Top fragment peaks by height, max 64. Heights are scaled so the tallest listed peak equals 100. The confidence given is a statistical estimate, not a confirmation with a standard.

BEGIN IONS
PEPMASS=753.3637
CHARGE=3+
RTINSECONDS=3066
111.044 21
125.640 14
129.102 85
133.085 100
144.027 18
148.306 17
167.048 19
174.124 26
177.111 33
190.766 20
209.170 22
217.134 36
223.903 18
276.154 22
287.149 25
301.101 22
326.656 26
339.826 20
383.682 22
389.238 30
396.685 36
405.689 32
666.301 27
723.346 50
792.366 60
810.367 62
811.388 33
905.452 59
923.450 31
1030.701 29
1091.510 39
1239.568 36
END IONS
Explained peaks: 129.102 a1, 276.154 y2, 326.656 b5²⁺, 389.238 y3, 396.685 b7-H2O²⁺, 405.689 b7²⁺, 723.346 b6, 792.366 b7-H2O, 810.367 b7, 905.452 b8-H2O, 923.450 b8, 1091.510 y9
Possible peptides:
1. [Carbamidomethyl]-VQTEHASLPFDDQC[Carbamidomethyl]AILEK	0.40
2. other	0.60

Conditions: Derived from Oryza sativa. Sample details: material: seedling; genotype: COLD6ind-GFP transgenic; treatment: chilling 4 °C; time: 1 h chilling, three-leaf stage; extract: anti-GFP co-immunoprecipitation. Digestion was done with trypsin. Data were collected with HCD fragmentation on Orbitrap Fusion Lumos.